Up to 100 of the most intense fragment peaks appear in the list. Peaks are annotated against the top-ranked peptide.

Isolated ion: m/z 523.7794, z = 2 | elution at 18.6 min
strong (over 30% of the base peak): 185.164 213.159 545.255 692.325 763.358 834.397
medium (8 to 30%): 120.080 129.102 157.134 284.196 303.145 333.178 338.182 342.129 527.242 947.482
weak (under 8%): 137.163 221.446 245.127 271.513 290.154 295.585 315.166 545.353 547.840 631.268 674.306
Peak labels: y(3) (333.178), y(5) (545.255), y(6) (692.325), y(7) (763.358), y(8) (834.397), y(9) (947.482), b(2) (213.159), b(3) (284.196), y(1)-H2O (129.102), y(3)-H2O (315.166), y(5)-H2O (527.242), a(2) (185.164), internal FP (245.127), internal PDE (342.129), F immonium (120.080)
ID: VLAAFPDEGK
Posterior probability: 0.99
Monoisotopic mass: 1045.5444 Da
Precursor mass error: -0.2 ppm
Share of listed intensity explained: 84%
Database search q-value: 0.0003

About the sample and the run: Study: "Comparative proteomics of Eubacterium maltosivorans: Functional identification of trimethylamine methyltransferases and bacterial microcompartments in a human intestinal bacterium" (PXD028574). Biological source: Eubacterium maltosivorans. Cell pellets were sonicated, reduced (DTT), denatured (urea), alkylated (acrylamide), cleaned up by PAC on speedbeads, trypsin-digested overnight; peptides analysed by nanoLC-MS/MS on an Orbitrap Exploris 480. Conditions of this sample: material: cells; medium: basal medium with 2.5 g/L peptone and 2.5 g/L yeast extract; treatment: carnitine; dose: 20 mM; time: late exponential phase. The proteins were cleaved with trypsin. Precursors were fragmented using HCD; instrument: Orbitrap Exploris 480.